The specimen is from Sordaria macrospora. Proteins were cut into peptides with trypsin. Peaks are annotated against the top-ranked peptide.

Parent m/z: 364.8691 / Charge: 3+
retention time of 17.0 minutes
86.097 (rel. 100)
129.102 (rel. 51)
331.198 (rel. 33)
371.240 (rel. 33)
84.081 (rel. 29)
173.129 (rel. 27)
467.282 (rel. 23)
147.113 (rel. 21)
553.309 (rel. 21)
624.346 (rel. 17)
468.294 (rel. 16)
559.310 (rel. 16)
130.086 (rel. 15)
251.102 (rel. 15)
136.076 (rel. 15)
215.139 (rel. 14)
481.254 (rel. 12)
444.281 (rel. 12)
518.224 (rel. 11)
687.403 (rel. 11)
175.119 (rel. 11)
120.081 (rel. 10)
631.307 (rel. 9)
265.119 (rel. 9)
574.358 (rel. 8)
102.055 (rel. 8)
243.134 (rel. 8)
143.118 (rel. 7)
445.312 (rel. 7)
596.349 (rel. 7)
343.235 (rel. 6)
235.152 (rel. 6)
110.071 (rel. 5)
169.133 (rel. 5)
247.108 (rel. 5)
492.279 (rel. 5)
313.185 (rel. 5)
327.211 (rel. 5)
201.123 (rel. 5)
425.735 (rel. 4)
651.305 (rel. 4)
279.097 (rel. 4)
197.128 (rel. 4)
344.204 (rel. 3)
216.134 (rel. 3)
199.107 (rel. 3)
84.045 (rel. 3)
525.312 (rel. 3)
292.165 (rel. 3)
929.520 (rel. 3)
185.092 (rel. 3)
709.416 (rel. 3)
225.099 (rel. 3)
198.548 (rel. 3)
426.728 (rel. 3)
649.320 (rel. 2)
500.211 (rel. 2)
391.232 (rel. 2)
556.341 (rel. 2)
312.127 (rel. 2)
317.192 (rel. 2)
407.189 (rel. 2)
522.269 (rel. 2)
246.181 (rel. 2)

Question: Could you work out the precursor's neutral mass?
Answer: First m/z − 1.00728, then × 3: 1091.585 Da.

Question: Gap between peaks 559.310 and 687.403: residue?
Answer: Gap of 128.093 observed, consistent with residue mass 128.095 for lysine (K).

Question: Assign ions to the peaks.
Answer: {"147.11": "y1 +K", "331.20": "y3 +PS", "444.28": "y4 +L", "559.31": "y5 +D", "687.40": "y6 +K", "344.20": "y6++", "425.74": "y7++ +Y", "243.13": "b2 +IE", "649.32": "b5 +YKD", "129.10": "y1-H2O", "130.09": "y1-NH3", "216.13": "y2-H2O", "313.19": "y3-H2O", "481.25": "y8-H2O++", "631.31": "b5-H2O", "215.14": "a2", "185.09": "internal PS", "292.17": "internal YK", "407.19": "internal YKD", "84.05": "imm. E-H2O", "84.08": "imm. K-NH3", "86.10": "imm. L/I", "102.06": "imm. E", "136.08": "imm. Y"}

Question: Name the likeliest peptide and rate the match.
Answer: IEYKDLPSK, 0.99
Probable co-eluting peptide: GLRPEAPPVR (3+), giving y1 175.12, b3 327.21, y3 371.24, y4 468.29, b5 553.31, b6 624.35